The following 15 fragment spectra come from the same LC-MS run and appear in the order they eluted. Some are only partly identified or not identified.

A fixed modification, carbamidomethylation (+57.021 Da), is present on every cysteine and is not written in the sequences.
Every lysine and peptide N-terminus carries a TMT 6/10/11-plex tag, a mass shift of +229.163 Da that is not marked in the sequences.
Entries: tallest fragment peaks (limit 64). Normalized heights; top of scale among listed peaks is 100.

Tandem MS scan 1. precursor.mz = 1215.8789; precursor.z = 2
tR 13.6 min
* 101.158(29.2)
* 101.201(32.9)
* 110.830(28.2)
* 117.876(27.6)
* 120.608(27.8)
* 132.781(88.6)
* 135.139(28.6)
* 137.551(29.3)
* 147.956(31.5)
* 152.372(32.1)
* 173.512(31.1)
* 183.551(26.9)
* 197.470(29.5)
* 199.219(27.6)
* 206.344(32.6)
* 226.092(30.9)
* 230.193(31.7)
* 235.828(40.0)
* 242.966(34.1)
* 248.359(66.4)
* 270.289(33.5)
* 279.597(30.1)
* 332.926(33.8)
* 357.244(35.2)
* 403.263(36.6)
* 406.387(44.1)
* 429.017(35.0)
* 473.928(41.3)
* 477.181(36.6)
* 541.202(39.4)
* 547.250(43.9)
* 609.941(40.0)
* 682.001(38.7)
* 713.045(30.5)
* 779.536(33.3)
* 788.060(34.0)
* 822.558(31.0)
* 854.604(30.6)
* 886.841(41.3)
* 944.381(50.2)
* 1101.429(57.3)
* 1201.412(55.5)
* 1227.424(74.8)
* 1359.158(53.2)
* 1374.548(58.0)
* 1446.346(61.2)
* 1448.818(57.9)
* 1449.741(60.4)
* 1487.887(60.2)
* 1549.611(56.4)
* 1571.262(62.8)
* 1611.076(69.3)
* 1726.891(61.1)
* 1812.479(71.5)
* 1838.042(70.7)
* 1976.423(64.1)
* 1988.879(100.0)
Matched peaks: none
Potential peptides: not identified

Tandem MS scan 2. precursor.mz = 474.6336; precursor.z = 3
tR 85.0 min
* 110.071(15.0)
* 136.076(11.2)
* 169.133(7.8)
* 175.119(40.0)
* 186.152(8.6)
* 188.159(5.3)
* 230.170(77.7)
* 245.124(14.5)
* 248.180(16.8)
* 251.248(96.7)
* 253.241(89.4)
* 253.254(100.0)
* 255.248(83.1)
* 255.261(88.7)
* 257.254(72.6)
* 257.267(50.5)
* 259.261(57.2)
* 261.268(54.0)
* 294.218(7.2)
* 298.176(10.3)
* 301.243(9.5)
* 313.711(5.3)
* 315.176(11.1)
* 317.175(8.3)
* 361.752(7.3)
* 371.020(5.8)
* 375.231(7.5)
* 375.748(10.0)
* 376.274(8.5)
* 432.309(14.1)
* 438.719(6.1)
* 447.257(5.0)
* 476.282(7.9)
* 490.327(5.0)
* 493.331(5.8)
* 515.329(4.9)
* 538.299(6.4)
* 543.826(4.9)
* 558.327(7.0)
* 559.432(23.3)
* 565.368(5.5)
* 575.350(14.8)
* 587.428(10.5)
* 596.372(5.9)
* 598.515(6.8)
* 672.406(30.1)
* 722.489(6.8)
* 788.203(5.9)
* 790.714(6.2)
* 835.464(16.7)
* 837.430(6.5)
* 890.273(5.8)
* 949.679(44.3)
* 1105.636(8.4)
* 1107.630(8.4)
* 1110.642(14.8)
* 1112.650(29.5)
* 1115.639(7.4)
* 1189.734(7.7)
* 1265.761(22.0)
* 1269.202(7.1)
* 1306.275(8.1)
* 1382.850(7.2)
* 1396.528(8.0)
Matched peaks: 230.170 cleaved tag, 175.119 y(1), 672.406 y(6), 559.432 a(1), 835.464 y(7), 575.350 y(5), 245.124 y(2)-NH3, 136.076 Imm-Y, 587.428 b(1), 375.748 b(2)++, 476.282 y(4), 375.231 y(3), 294.218 b(1)++, 558.327 y(5)-NH3, 722.489 a(2), 515.329 b(5)-H2O++
Potential peptides:
1) KYPVTLSR	fairly high
Mass error: -1.3 ppm
Matched intensity: 21%
Backbone bonds with an ion: 6 of 7
Source protein: Alpha-1,4-N-acetylglucosaminyltransferase (MGAL_10B079203, A0A8B6DR14)
Species: Mytilus galloprovincialis

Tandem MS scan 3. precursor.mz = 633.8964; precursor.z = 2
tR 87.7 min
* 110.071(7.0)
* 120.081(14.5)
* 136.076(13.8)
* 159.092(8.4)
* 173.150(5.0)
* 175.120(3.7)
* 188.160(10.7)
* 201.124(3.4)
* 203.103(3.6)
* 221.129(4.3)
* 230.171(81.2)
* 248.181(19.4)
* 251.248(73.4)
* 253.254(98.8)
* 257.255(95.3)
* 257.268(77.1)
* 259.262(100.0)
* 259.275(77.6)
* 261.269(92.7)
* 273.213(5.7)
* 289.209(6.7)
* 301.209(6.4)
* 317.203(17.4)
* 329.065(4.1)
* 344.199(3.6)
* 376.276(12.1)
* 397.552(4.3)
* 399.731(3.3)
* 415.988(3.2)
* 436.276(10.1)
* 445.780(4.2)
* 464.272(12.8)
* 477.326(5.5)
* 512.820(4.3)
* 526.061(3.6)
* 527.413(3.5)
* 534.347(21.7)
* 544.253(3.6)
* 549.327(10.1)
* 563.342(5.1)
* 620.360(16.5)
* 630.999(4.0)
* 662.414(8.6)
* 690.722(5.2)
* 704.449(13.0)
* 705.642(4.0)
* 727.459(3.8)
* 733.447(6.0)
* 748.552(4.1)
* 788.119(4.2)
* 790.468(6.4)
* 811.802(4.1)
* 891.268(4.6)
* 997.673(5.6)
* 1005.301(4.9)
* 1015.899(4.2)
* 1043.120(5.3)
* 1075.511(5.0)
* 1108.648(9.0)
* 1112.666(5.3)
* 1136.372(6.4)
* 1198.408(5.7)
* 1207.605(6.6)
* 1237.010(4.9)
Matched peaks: 230.171 cleaved tag, 534.347 y(3), 317.203 b(1), 620.360 b(4), 120.081 Imm-F, 704.449 y(5), 464.272 b(2), 376.276 y(1), 436.276 a(2), 289.209 a(1), 790.468 b(6), 733.447 b(5), 477.326 y(2), 563.342 b(3)
Potential peptides:
1) SFVGIGTK	fairly high
Mass error: +2.6 ppm
Matched intensity: 21%
Backbone bonds with an ion: 7 of 7
Source protein: Uncharacterized protein (MGAL_10B092203B, A0A8B6FEC8)
Species: Mytilus galloprovincialis

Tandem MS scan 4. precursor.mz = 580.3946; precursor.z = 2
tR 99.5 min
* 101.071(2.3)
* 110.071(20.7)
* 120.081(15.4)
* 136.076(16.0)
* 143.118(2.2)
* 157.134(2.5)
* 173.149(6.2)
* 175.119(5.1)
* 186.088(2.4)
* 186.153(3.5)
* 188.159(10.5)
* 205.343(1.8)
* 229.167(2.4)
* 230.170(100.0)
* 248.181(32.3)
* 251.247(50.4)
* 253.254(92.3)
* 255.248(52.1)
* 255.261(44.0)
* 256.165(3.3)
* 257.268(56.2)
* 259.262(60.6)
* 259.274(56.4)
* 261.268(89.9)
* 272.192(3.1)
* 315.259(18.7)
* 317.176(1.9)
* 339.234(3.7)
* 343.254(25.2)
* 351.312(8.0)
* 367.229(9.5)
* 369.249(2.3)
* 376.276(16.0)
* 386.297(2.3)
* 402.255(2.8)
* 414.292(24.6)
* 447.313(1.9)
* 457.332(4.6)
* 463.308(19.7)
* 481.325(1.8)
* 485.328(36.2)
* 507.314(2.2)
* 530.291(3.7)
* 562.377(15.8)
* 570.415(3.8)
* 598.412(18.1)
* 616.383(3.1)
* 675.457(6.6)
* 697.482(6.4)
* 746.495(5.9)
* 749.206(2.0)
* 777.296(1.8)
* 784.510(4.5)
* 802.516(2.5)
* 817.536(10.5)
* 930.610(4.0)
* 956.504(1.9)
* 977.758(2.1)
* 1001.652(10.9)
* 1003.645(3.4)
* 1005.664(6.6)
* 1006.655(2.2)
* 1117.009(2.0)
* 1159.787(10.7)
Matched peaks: 230.170 cleaved tag, 485.328 b(3), 343.254 b(1), 414.292 b(2), 463.308 y(2), 315.259 a(1), 598.412 b(4), 376.276 y(1), 562.377 y(3), 1159.787 parent, 817.536 y(6), 675.457 y(4), 697.482 b(5), 746.495 y(5), 457.332 a(3), 784.510 b(6), 570.415 a(4), 256.165 int(AAI), 386.297 a(2)
Potential peptides:
1) LAAIVSK	fairly high
Mass error: +0.4 ppm
Matched intensity: 32%
Backbone bonds with an ion: 6 of 6
Source protein: Large ribosomal subunit protein uL13 (MGAL_10B071448, A0A8B6G7J5)
Species: Mytilus galloprovincialis

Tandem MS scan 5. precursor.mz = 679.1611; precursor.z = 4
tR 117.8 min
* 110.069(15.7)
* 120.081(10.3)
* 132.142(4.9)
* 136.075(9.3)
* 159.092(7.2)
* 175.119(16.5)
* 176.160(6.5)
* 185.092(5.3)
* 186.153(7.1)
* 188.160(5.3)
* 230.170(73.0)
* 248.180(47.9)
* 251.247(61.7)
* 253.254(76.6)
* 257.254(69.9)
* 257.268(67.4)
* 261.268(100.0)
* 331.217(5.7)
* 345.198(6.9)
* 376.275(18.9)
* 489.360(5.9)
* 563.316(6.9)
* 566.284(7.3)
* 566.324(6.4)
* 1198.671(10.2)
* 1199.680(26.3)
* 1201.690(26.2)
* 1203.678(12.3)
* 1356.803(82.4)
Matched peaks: none
Potential peptides: none found

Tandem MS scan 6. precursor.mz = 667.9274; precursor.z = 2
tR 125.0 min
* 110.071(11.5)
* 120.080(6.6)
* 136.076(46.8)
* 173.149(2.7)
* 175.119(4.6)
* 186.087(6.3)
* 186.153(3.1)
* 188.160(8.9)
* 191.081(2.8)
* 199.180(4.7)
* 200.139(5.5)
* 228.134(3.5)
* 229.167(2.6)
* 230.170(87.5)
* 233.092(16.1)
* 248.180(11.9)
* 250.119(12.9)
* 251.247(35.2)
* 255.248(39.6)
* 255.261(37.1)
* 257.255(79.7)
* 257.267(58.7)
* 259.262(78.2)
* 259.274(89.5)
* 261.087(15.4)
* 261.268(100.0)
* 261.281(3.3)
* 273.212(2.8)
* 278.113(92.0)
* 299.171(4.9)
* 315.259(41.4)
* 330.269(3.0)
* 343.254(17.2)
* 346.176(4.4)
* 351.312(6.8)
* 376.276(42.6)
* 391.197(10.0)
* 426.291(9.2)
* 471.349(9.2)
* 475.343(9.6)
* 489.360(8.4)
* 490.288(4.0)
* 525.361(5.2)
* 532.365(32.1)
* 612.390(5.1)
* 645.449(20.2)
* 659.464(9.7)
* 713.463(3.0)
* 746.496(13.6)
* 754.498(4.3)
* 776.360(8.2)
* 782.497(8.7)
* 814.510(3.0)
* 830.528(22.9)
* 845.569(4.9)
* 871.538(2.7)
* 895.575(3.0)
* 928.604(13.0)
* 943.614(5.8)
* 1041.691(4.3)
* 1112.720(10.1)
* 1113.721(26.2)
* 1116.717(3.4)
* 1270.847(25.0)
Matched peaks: 230.170 cleaved tag, 376.276 y(1), 315.259 a(1), 343.254 b(1), 746.496 y(5), 928.604 y(7)-CH4SO, 659.464 y(4), 426.291 b(2)-CH4SO, 471.349 y(2)-H2O, 782.497 b(6)-CH4SO, 489.360 y(2), 525.361 b(3)-CH4SO, 612.390 b(4)-CH4SO, 845.569 y(6), 490.288 b(2), 895.575 b(7)-CH4SO
Potential peptides:
1) IM(+15.99)VSGLIK	fairly high
Mass error: -0.5 ppm
Matched intensity: 22%
Backbone bonds with an ion: 6 of 7
Source protein: CD109 antigen (MGAL_10B063223, A0A8B6BTN2)
Species: Mytilus galloprovincialis

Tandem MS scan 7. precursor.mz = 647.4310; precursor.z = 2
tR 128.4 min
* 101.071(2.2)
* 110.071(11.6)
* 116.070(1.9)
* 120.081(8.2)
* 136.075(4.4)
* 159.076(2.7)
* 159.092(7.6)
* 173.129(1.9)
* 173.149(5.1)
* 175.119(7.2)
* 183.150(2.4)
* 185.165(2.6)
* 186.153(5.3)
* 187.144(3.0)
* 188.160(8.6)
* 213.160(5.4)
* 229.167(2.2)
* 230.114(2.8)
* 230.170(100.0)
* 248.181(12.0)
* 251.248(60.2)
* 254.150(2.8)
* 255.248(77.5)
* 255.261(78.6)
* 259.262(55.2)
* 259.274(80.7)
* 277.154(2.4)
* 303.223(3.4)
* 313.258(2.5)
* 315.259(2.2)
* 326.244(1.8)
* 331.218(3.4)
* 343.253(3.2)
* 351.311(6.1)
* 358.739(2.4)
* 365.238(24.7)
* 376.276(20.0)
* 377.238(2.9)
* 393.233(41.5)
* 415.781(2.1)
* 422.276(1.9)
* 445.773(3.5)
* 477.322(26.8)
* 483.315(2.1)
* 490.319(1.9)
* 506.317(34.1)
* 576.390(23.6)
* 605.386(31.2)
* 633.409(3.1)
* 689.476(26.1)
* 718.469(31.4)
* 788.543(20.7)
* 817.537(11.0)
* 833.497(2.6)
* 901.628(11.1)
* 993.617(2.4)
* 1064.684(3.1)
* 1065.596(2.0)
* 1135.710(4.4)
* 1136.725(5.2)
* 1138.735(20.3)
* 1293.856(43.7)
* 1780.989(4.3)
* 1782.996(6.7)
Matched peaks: 230.170 cleaved tag, 1293.856 parent, 393.233 b(1), 506.317 b(2), 718.469 b(4), 605.386 b(3), 477.322 y(2), 689.476 y(4), 365.238 a(1), 576.390 y(3), 788.543 y(5), 376.276 y(1), 901.628 y(6), 817.537 b(5), 136.075 Imm-Y, 326.244 int(IVL)
Potential peptides:
1) YIVLVTK	fairly high
Mass error: +0.1 ppm
Matched intensity: 45%
Backbone bonds with an ion: 6 of 6
Source protein: alpha-L-fucosidase (MGAL_10B013050, A0A8B6C168)
Species: Mytilus galloprovincialis

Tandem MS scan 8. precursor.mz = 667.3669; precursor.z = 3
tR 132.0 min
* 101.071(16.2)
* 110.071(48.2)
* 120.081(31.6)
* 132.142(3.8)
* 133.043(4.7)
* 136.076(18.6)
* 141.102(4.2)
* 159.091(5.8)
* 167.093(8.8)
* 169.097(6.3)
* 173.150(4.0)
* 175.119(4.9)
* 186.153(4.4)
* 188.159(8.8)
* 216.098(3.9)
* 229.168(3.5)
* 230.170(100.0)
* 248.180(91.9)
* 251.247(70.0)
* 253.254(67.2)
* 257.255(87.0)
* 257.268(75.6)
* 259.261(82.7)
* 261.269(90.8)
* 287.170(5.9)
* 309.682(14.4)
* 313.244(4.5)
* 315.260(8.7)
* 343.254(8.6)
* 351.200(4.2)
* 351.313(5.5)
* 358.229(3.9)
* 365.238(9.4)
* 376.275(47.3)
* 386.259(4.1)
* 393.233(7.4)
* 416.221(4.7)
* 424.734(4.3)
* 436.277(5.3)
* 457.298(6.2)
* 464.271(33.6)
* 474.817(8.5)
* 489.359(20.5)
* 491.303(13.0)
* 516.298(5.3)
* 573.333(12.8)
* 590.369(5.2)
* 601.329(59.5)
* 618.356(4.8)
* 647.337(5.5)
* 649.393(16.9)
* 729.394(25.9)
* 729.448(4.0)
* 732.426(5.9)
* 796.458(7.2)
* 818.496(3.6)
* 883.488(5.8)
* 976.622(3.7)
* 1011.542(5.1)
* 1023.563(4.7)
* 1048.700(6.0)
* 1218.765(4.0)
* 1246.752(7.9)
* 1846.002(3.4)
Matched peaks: 230.170 cleaved tag, 601.329 b(3), 110.071 Imm-H, 376.275 y(1), 464.271 b(2), 120.081 Imm-F, 729.394 b(4), 489.359 y(2), 136.076 Imm-Y, 649.393 y(3), 101.071 Imm-Q, 573.333 a(3), 365.238 a(1), 393.233 b(1), 796.458 y(4), 883.488 y(5), 436.277 a(2), 1011.542 y(6), 133.043 Imm-C(cam)
Potential peptides:
1) YAHQFLQSFCLK	high
Mass error: +1.7 ppm
Matched intensity: 38%
Backbone bonds with an ion: 10 of 11
Source protein: Inositol 1,4,5-trisphosphate receptor (MGAL_10B034685, A0A8B6FUU9)
Species: Mytilus galloprovincialis

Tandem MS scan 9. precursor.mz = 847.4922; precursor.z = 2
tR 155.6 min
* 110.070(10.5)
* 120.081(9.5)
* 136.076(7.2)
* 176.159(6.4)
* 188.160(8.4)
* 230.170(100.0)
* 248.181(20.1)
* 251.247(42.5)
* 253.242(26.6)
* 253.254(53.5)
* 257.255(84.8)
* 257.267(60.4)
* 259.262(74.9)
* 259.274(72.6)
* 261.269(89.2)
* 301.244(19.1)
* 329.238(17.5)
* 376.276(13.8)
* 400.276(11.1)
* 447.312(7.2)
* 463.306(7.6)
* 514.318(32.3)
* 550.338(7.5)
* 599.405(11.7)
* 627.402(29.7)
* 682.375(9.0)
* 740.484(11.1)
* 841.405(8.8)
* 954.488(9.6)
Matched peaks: 230.170 cleaved tag, 514.318 b(3), 627.402 b(4), 301.244 a(1), 329.238 b(1), 376.276 y(1), 599.405 a(4), 400.276 b(2), 740.484 b(5), 954.488 y(6), 841.405 y(5), 463.306 y(2), 550.338 y(3)
Potential peptides:
1) VANLILCMSSK	high
Mass error: +1.5 ppm
Matched intensity: 32%
Backbone bonds with an ion: 9 of 10
Source protein: Ragulator complex protein LAMTOR2 (MGAL_10B069556, A0A8B6GDJ2)
Species: Mytilus galloprovincialis

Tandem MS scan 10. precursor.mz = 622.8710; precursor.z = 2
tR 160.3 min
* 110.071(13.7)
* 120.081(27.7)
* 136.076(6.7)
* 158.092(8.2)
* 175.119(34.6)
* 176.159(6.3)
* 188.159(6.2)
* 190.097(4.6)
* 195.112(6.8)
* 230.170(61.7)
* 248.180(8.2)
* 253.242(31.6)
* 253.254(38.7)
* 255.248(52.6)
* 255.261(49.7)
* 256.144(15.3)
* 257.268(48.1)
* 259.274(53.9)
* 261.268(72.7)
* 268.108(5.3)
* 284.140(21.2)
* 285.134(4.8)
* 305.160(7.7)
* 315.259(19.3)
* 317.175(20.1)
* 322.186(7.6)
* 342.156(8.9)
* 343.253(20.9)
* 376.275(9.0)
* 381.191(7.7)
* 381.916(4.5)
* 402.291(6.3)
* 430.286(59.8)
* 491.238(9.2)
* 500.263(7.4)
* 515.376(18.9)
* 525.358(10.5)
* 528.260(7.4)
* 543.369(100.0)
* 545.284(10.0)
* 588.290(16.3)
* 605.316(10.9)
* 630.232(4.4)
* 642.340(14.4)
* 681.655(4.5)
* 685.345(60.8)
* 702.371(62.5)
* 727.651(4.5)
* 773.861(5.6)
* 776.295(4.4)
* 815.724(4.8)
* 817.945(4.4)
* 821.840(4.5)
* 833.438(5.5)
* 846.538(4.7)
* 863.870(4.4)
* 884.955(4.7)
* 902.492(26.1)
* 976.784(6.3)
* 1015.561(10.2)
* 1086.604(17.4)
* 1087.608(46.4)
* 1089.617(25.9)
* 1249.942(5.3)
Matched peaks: 543.369 b(3), 702.371 y(5), 230.170 cleaved tag, 685.345 y(5)-NH3, 430.286 b(2), 175.119 y(1), 120.081 Imm-F, 902.492 y(7), 343.253 b(1), 315.259 a(1), 515.376 a(3), 588.290 y(4)-NH3, 605.316 y(4), 525.358 b(3)-H2O, 491.238 y(3)-NH3, 158.092 y(1)-NH3, 305.160 y(2)-NH3, 381.191 int(PPW), 322.186 y(2), 528.260 int(PPWF), 402.291 a(2)
Potential peptides:
1) LSIPPWFR	fairly high
Mass error: -0.5 ppm
Matched intensity: 46%
Backbone bonds with an ion: 6 of 7
Source protein: Large ribosomal subunit protein uL23m (MGAL_10B085235, A0A8B6E0S8)
Species: Mytilus galloprovincialis

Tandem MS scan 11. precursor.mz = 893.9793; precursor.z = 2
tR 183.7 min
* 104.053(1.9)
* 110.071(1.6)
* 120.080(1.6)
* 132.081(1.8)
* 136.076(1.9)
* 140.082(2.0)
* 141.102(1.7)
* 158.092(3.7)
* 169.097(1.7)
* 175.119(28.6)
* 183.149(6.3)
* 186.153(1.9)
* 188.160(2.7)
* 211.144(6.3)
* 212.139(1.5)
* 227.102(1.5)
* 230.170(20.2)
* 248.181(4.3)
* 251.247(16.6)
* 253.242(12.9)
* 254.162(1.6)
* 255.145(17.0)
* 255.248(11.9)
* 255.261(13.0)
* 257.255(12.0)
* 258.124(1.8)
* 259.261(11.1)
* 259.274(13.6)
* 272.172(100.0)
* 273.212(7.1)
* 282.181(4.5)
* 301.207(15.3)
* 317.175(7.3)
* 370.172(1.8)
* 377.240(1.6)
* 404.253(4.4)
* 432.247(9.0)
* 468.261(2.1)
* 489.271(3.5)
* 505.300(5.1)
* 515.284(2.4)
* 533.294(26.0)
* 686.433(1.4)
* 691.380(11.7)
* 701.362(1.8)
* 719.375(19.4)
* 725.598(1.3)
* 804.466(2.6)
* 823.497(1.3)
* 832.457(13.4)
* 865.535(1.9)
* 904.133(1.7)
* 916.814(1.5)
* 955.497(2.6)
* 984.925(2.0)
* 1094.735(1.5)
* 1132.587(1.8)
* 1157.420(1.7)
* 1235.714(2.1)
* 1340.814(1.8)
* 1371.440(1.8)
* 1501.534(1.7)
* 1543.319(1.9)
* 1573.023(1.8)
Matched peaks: 272.172 y(2), 175.119 y(1), 533.294 b(3), 230.170 cleaved tag, 719.375 b(4), 255.145 y(2)-NH3, 301.207 b(1), 832.457 b(5), 691.380 a(4), 432.247 b(2), 273.212 a(1), 183.149 int(LP-CO), 211.144 int(LP), 505.300 a(3), 282.181 int(PIA), 404.253 a(2), 158.092 y(1)-NH3, 955.497 y(8), 804.466 a(5), 515.284 b(3)-H2O, 468.261 int(PIAW), 104.053 Imm-M, 370.172 y(3)-NH3, 701.362 b(4)-H2O, 258.124 int(AW), 254.162 y(2)-H2O
Potential peptides:
1) AMTWLPIAWTDPR	fairly high
Mass error: +0.1 ppm
Matched intensity: 67%
Backbone bonds with an ion: 7 of 12

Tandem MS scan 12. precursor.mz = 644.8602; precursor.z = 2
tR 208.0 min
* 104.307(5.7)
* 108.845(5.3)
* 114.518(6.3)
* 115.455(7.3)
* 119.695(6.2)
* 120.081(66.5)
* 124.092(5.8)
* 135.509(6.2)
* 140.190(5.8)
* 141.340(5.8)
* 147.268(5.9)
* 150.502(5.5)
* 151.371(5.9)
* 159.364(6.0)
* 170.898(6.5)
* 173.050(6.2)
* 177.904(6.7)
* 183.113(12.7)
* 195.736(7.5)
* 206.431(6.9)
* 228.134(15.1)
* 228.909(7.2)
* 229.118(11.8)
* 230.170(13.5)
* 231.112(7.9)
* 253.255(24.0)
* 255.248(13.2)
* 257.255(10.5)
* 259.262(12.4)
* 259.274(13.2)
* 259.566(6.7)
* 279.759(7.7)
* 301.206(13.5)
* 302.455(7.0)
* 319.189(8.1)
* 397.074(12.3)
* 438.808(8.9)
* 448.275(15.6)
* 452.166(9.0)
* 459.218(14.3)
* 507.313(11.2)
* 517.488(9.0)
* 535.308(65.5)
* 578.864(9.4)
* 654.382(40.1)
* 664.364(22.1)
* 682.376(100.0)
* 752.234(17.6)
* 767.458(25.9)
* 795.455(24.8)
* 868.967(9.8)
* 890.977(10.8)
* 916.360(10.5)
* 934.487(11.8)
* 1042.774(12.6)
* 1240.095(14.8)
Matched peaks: 682.376 b(4), 120.081 Imm-F, 535.308 b(3), 654.382 a(4), 767.458 a(5), 795.455 b(5), 664.364 b(4)-H2O, 448.275 b(2), 228.134 y(2)-H2O, 230.170 cleaved tag, 301.206 b(1), 229.118 y(2)-NH3, 507.313 a(3)
Potential peptides:
1) AFSFIFTQV	low

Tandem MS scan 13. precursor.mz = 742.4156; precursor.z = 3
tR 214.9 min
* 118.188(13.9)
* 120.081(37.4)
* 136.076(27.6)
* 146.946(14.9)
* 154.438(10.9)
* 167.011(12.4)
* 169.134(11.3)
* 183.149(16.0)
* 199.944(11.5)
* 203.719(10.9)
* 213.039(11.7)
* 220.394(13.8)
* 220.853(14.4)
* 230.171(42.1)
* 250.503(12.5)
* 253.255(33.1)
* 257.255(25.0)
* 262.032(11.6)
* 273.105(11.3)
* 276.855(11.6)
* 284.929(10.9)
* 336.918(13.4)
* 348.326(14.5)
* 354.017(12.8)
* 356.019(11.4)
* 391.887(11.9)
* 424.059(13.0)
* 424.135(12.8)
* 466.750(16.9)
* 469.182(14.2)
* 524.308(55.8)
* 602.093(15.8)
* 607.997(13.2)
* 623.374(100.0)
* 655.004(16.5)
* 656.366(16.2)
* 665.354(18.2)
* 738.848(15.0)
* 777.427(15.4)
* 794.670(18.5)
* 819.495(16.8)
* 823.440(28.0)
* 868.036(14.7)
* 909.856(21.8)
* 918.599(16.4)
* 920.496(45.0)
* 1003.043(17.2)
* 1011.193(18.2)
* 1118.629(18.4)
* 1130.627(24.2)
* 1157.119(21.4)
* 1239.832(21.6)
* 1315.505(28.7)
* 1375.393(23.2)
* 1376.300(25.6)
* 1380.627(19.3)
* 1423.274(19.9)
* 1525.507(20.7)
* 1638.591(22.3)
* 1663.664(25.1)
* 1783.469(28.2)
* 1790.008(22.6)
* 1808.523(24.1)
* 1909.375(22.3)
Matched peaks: 623.374 b(3), 524.308 b(2), 920.496 y(7), 230.171 cleaved tag, 120.081 Imm-F, 823.440 y(6), 136.076 Imm-Y, 1130.627 y(9), 819.495 b(5)
Potential peptides:
1) FFVPVFEPLPPQYFIR	medium

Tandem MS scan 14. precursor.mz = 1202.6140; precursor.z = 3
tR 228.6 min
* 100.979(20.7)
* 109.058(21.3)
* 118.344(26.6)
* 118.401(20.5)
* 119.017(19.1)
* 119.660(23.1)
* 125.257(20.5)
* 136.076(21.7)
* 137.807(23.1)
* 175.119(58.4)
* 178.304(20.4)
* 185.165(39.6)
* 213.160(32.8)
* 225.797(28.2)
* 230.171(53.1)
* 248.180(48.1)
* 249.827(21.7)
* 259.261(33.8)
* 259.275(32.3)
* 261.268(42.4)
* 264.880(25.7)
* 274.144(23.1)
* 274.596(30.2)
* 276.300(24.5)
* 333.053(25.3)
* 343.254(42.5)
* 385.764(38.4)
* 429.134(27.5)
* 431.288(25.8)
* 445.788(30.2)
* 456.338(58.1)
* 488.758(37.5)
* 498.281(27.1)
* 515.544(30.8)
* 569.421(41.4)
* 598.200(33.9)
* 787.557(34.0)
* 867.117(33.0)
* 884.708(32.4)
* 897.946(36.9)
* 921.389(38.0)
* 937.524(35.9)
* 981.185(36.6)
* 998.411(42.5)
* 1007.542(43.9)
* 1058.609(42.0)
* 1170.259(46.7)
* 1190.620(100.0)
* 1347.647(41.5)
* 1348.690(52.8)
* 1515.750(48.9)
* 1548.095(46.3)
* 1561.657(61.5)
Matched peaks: none
Potential peptides: not identified

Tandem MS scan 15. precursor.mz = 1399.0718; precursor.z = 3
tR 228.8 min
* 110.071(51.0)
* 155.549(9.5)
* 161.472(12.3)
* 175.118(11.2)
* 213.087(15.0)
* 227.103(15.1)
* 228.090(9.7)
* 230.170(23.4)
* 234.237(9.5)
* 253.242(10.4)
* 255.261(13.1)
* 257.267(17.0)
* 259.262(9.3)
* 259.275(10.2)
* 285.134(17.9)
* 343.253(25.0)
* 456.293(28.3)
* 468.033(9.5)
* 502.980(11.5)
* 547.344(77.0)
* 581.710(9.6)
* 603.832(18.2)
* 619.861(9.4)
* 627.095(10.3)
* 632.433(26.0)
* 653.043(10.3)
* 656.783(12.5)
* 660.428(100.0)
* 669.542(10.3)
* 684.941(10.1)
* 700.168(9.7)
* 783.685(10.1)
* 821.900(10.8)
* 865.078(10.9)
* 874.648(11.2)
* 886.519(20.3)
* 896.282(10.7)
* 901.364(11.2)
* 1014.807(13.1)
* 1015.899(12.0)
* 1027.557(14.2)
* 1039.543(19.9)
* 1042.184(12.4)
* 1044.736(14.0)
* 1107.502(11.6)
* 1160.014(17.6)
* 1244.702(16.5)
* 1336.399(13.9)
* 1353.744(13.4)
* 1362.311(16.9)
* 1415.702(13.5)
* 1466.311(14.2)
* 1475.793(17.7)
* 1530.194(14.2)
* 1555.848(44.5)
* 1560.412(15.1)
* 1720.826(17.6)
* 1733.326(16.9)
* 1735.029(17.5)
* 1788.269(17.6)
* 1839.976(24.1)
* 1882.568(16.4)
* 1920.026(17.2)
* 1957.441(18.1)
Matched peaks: 660.428 b(4), 547.344 b(3), 110.071 Imm-H, 1555.848 y(14), 456.293 y(4), 632.433 a(4), 343.253 b(1), 230.170 cleaved tag, 886.519 b(6), 1244.702 b(10), 1027.557 y(9), 1353.744 y(12), 175.118 y(1)
Potential peptides:
1) LFGIPEATVSAVCHFPDVQGAVDTTVQVLQCGIPIAR	fairly high
Mass error: +3.0 ppm
Matched intensity: 40%
Backbone bonds with an ion: 10 of 36
Source protein: Probable D-lactate dehydrogenase, mitochondrial (MGAL_10B078914, A0A8B6G707)
Species: Mytilus galloprovincialis

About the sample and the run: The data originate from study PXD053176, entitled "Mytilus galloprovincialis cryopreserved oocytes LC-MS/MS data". Source organism: Mytilus galloprovincialis. Conditions of this sample: material: oocytes; multiplexed conditions: seawater control, DMSO 1.5 M, ethylene glycol 1.5 M, each cryoprotectant with flash freezing or monitored slow freezing; fraction: 8. Enzyme used for proteolysis: trypsin. The instrument in this experiment was LTQ Orbitrap Elite.